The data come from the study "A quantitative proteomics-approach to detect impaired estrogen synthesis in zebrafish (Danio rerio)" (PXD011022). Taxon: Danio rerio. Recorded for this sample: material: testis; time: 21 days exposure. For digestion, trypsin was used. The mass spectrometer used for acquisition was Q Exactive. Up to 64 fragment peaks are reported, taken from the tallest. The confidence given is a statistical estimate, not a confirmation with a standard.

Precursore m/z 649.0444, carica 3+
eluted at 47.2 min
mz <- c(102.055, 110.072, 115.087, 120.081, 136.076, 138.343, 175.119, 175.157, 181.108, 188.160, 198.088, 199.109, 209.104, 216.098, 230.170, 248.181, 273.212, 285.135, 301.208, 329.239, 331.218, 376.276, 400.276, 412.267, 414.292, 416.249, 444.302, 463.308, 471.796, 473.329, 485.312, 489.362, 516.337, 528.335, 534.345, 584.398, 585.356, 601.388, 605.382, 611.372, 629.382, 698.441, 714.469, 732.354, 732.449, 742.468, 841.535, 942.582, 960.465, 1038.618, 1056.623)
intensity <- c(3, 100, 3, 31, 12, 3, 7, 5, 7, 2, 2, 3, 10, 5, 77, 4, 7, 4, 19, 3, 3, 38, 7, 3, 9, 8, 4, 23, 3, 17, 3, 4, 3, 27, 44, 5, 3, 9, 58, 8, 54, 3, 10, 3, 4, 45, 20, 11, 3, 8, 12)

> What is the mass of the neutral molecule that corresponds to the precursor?
1944.111 Da; that is (m/z − 1.00728) times 3.

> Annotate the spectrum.
imm H at 110.072; imm F at 120.081; HA-28 internal at 181.108; NT-18 internal at 198.088; HA internal at 209.104; NT internal at 216.098; whole tag at 230.170; a1 at 273.212; FH internal at 285.135; b1 at 301.208; y1 at 376.276; b2 at 414.292; y2 at 463.308; y3-18 at 516.337; b3 at 528.335; y3 at 534.345; a4 at 601.388; y4 at 605.382; b4-18 at 611.372; b4 at 629.382; a5 at 714.469; b5 at 742.468; b6 at 841.535; b7 at 942.582; b8-18 at 1038.618; b8 at 1056.623

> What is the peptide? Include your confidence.
(tmt)-AINTLVTNFHAASK(tmt) (secure, 99%)

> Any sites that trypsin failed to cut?
No site was missed.

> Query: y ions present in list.
y1, y2, y3 and y4.